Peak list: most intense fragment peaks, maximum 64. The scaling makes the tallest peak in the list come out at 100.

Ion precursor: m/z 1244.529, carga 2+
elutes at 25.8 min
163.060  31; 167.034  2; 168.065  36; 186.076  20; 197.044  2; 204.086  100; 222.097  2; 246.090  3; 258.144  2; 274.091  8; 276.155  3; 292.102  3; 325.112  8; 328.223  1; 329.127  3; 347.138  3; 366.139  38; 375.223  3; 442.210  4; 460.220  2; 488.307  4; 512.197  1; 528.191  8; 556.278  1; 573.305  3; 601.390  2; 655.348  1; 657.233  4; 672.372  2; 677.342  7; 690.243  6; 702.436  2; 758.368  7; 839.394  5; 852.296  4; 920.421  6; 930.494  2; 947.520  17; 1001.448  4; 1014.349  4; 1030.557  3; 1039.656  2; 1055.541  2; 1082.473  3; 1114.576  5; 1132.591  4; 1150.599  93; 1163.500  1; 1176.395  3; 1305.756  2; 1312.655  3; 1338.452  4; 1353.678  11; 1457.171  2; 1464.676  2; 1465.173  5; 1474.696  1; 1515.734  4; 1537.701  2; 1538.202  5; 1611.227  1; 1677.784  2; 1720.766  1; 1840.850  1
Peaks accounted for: [(276.16, "y2"), (375.22, "y3"), (488.31, "y4"), (601.39, "y5"), (702.44, "y6"), (246.09, "b2"), (347.14, "b3"), (460.22, "b4"), (573.31, "b5"), (672.37, "b6"), (258.14, "y2-H2O"), (329.13, "b3-H2O"), (442.21, "b4-H2O"), (556.28, "b5-NH3"), (655.35, "b6-NH3"), (168.07, "HexNAc-2H2O"), (186.08, "HexNAc-H2O"), (204.09, "HexNAc"), (366.14, "HexHexNAc"), (528.19, "Hex2HexNAc"), (677.34, "Y2++"), (758.37, "Y3++"), (839.39, "Y4++"), (920.42, "Y5++"), (947.52, "Y0"), (1150.60, "Y1"), (1353.68, "Y2"), (1515.73, "Y3"), (1677.78, "Y4"), (328.22, "TLL internal")]
Sequence: NMTLLVEK plus an N-glycan near 1541 Da; its composition is open
Match probability: 0.90
Precursor neutral mass: 2487.043 Da

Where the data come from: The protease here was trypsin. The peptide ions were fragmented by HCD.